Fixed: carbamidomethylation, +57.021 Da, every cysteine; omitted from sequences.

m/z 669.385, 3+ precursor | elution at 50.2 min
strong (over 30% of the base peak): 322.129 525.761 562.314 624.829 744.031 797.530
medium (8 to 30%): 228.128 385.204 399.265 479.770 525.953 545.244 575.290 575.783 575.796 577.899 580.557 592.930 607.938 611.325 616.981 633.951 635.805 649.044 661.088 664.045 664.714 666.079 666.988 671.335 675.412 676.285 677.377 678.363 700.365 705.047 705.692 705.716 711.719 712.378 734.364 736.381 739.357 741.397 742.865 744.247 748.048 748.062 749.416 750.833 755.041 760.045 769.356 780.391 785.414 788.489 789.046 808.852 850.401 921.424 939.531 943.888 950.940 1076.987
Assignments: y7 (797.530), y7++ (399.265), y17++ (939.531)
Putative peptide: KSGYVFGDINKPLLLSVR - 0.60
Neutral mass: 2005.133 Da

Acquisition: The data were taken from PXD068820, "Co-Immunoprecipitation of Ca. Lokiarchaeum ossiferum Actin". Derived from Candidatus Lokiarchaeum ossiferum. Sample details: material: formaldehyde-crosslinked cell lysate; treatment: anti-Lokiactin antibody pull-down; extract: immunoprecipitation, on-bead digest. Digestion enzyme: trypsin. The mass spectrometer used for acquisition was timsTOF HT.